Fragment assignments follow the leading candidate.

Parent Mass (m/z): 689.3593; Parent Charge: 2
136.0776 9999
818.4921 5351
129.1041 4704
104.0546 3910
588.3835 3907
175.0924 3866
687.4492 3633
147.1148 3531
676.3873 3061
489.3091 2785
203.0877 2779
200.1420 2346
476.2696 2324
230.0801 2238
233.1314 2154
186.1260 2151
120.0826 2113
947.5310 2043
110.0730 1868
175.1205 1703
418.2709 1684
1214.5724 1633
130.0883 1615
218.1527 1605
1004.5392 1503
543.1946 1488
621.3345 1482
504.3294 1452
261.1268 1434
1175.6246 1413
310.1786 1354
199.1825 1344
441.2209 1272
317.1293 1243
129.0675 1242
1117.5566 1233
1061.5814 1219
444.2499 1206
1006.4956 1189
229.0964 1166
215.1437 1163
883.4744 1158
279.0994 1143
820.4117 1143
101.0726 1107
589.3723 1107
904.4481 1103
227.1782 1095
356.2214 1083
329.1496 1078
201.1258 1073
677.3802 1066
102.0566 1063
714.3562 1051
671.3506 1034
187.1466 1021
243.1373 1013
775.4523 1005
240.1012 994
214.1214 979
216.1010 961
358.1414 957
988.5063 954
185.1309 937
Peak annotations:
m/z 102.06: immonium E
m/z 104.05: immonium M
m/z 129.10: y_1-18
m/z 130.09: y_1-17
m/z 147.11: y_1
m/z 175.09: a_2
m/z 200.14: y_2-18
m/z 201.13: y_2-17
m/z 203.09: b_2
m/z 218.15: y_2
m/z 317.13: b_3
m/z 358.14: int NNE
m/z 418.27: y_4
m/z 489.31: y_5
m/z 543.19: b_5-17
m/z 588.38: y_6
m/z 687.45: y_7
m/z 818.49: y_8
m/z 947.53: y_9
m/z 1061.58: y_10
m/z 1175.62: y_11
m/z 1214.57: b_12-17
Potential peptides:
1) MANNEMVVASLAK 99%
Elemental formula: C57H100N16O19S2
Calculated monoisotopic mass: 1376.6792 Da
Mass error: +18.0 ppm
Explained intensity: 45%
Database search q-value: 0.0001
Neutral mass: 1376.704 Da
Residues whose order the peaks leave open: M1-A2, S10-L11

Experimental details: The sample: material: bacterial cells; medium: meat simulation medium; time: exponential growth phase. Cleavage enzyme: trypsin. MS instrument: Q Exactive HF-X | fragmentation: HCD.